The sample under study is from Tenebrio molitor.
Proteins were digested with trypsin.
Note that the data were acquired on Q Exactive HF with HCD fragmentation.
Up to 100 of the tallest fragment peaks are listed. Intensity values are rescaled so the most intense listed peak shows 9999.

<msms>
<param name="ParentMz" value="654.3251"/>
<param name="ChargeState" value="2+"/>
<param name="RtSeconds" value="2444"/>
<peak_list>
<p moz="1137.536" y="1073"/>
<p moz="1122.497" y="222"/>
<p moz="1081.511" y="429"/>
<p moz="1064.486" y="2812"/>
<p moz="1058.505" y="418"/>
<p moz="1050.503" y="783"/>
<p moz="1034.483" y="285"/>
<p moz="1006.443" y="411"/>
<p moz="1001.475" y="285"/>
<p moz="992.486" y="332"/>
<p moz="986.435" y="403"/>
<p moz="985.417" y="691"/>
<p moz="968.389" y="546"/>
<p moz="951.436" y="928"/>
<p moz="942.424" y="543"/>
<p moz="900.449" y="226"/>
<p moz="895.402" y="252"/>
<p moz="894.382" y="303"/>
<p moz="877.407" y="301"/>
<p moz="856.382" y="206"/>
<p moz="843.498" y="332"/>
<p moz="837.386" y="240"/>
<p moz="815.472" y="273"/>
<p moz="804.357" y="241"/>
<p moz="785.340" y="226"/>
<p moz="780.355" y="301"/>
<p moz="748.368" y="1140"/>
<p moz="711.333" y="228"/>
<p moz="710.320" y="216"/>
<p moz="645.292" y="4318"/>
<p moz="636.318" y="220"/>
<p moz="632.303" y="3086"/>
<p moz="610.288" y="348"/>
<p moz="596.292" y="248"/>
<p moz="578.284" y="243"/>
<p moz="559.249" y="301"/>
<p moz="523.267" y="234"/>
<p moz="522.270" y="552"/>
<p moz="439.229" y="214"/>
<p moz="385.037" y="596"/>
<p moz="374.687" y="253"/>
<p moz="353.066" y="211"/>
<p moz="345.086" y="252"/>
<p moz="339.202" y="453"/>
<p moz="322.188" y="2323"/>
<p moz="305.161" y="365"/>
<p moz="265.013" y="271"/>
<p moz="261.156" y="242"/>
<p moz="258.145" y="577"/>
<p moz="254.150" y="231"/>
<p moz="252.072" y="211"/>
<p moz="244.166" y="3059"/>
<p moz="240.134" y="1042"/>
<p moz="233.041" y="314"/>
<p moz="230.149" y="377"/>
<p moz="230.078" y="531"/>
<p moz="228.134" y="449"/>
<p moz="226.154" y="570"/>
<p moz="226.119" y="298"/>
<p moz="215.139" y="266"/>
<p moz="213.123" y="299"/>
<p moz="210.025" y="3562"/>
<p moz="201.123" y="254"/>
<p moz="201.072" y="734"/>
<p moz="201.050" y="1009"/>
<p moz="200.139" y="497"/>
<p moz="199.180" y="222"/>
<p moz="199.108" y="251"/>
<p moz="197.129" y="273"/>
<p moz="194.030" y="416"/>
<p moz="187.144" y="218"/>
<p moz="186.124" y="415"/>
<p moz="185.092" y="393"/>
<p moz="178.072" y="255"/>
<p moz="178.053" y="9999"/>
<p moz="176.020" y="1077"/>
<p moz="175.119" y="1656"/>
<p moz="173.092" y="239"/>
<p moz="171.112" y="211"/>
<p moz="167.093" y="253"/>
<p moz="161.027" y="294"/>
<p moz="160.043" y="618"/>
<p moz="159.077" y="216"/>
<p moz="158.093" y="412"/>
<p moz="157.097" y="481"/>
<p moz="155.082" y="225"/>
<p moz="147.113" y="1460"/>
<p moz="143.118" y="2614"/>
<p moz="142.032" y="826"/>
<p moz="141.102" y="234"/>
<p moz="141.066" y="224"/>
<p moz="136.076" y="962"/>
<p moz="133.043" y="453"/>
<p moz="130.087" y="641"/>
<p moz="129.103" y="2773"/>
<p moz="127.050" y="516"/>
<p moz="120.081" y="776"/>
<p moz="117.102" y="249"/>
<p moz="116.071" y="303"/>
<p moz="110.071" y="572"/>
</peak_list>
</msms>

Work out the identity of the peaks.
147.113 [y1 +K], 244.166 [y2 +P], 951.436 [y7], 1050.503 [y8 +V], 1137.536 [y9 +S], 171.112 [b1 +(+57.02)-I], 258.145 [b2 +S], 1064.486 [b8], 129.103 [y1-H2O], 130.087 [y1-NH3], 226.154 [y2-H2O], 240.134 [b2-H2O], 339.202 [b3-H2O], 143.118 [a1], 230.149 [a2], 120.081 [F immonium], 133.043 [C(cam) immonium]

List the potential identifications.
- (+57.02)-ISVFC(+57.02)ERDPK (0.85)

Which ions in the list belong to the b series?
b1, b2 and b8.

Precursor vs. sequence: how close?
Error in ppm: +1.3 (calculated m/z 654.3243).

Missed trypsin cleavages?
1, after R7.

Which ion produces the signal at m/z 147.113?
The ion y1 gives the peak at m/z 147.113; it corresponds to the last residue (K), charge 1+.